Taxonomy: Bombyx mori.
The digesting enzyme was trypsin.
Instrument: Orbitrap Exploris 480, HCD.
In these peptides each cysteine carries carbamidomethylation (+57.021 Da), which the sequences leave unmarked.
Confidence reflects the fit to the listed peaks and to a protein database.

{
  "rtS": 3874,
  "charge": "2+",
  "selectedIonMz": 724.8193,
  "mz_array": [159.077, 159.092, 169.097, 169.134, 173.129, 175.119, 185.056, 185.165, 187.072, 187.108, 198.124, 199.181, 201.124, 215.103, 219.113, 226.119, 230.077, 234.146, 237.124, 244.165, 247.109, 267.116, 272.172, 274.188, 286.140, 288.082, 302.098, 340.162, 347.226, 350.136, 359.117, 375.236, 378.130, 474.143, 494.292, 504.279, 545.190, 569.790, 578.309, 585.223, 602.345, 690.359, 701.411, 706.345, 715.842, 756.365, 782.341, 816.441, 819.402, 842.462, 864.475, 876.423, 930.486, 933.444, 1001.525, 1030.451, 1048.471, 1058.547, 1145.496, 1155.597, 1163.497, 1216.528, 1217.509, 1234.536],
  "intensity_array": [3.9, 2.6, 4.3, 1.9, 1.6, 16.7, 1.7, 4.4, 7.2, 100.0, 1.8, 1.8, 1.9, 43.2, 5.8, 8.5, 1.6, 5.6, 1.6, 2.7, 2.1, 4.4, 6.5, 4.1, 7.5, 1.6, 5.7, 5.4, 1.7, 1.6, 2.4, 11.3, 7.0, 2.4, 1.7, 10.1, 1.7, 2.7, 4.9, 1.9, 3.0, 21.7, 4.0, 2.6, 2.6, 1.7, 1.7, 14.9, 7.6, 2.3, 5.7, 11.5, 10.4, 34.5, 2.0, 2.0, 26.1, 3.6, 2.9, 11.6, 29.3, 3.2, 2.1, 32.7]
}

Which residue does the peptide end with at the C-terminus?
R, that is, arginine.

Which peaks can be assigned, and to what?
{"int. AD-28": 159.08, "imm. W": 159.09, "int. TV-28": 173.13, "y1": 175.12, "int. AD": 187.07, "a2": 187.11, "int. TV": 201.12, "b2": 215.10, "int. DGG": 230.08, "y2": 274.19, "b3": 286.14, "int. DDG": 288.08, "int. ADD": 302.10, "int. ADDG": 359.12, "y3": 375.24, "y4": 504.28, "y5": 690.36, "y6": 819.40, "y7": 876.42, "y8": 933.44, "y9": 1048.47, "y10-18": 1145.50, "y10": 1163.50, "y11-18": 1216.53, "y11-17": 1217.51, "y11": 1234.54}

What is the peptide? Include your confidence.
DVADDGGEWETVR
Estimated confidence: 0.99

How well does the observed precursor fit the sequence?
The expected m/z is 724.8181, making the error +1.7 ppm.

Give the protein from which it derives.
Eukaryotic translation initiation factor 3 subunit C (eIF3-S8, Q0ZB76), residues 269 to 281; number of other genes with the same peptide: 1.